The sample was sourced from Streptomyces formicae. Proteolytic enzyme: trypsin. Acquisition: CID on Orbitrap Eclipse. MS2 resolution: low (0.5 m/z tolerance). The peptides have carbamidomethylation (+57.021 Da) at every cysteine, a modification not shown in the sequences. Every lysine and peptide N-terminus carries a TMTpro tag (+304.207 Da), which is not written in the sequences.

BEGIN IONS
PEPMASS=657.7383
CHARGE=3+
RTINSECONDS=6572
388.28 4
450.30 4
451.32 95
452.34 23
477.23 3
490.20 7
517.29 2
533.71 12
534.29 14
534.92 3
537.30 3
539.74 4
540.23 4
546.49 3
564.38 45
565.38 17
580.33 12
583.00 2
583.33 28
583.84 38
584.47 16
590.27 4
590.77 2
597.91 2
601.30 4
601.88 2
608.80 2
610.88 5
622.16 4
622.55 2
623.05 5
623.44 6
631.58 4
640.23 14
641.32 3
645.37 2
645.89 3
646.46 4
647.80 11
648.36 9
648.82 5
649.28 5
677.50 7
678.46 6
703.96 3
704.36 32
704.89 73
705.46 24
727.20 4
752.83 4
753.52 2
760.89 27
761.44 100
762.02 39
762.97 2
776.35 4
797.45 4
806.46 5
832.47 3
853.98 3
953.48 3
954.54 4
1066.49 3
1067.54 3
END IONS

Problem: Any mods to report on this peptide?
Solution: No modifications to list.

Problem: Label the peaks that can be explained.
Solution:
y1+: 451.32
y2+: 564.38
y3+: 677.50
y9++: 645.37
b4+: 753.52
b6+: 953.48
b7+: 1066.49
b7++: 534.29
b8++: 583.84
b9++: 647.80
b10++: 704.89
b11++: 761.44
y1+ 13C: 452.34
y2+ 13C: 565.38

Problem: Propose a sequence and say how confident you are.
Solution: LTYAAELVELIK
Certainty: 0.99

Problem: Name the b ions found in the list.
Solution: b4, b6, b7, b8, b9, b10 and b11.

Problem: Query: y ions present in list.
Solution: y1, y2, y3 and y9.

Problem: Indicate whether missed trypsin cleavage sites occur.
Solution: Missed sites: 0.

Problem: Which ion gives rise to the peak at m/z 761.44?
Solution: Assignment for m/z 761.44: b11++, i.e. the first 11 residues (LTYAAELVELI), charge 2+.